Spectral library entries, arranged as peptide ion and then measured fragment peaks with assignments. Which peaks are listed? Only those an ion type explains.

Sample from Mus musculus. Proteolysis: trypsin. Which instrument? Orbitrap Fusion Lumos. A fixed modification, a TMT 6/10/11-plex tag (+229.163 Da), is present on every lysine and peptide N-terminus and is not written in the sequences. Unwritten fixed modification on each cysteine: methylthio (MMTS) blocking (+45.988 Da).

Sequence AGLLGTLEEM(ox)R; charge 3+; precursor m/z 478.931
102.05	2 (imm(E))
141.07	1 (int GT-H2O)
158.09	2 (y(1)-NH3)
159.08	1 (int GT)
175.12	7 (y(1))
187.14	6 (int TL-CO)
215.14	4 (int TL)
230.17	5 (tag ion)
243.13	3 (int LE)
258.16	11 (y(2)-CH4SO)
273.21	1 (a(1))
301.21	5 (b(1))
315.17	1 (y(5)-CH4SO^2+)
322.15	6 (y(2))
330.23	2 (a(2))
347.17	1 (y(5)^2+)
358.23	28 (b(2))
387.20	16 (y(3)-CH4SO)
417.19	4 (y(7)-H2O^2+)
433.19	1 (y(3)-H2O)
443.32	30 (a(3))
451.20	13 (y(3))
471.31	100 (b(3))
472.93	1 (precursor-H2O^3+)
516.24	40 (y(4)-CH4SO)
556.40	5 (a(4))
562.23	4 (y(4)-H2O)
580.24	32 (y(4))
584.40	29 (b(4))
613.42	2 (a(5))
629.32	24 (y(5)-CH4SO)
641.42	37 (b(5))
693.32	10 (y(5))
714.47	6 (a(6))
724.45	15 (b(6)-H2O)
730.37	6 (y(6)-CH4SO)
742.47	16 (b(6))
787.39	16 (y(7)-CH4SO)
794.37	2 (y(6))
833.38	6 (y(7)-H2O)
851.39	5 (y(7))
Reliability: 99%

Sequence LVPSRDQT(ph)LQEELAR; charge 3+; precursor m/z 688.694
158.09	1 (y(1)-NH3)
175.12	4 (y(1))
229.13	1 (y(2)-NH3)
230.17	5 (tag ion)
315.26	1 (a(1))
343.25	3 (b(1))
359.24	3 (y(3))
391.76	2 (b(5)^2+)
442.32	5 (b(2))
449.27	5 (b(6)^2+)
488.28	2 (y(4))
513.30	2 (b(7)^2+)
554.82	9 (b(8)-H3PO4^2+)
611.36	2 (b(9)-H3PO4^2+)
617.32	2 (y(5))
656.04	100 (precursor-H3PO4^3+)
675.39	2 (b(10)-H3PO4^2+)
682.69	1 (precursor-H2O^3+)
739.91	3 (b(11)-H3PO4^2+)
745.38	4 (y(6))
762.89	3 (y(13)-H3PO4^2+)
804.43	7 (b(12)-H3PO4^2+)
812.43	3 (y(14)-H3PO4^2+)
853.42	1 (b(12)^2+)
858.47	5 (y(7))
860.98	2 (b(13)-H3PO4^2+)
880.51	1 (b(6)-NH3)
896.49	2 (b(14)-H3PO4^2+)
941.50	3 (y(8)-H3PO4)
1069.56	2 (y(9)-H3PO4)
1184.59	1 (y(10)-H3PO4)
Reliability: 99%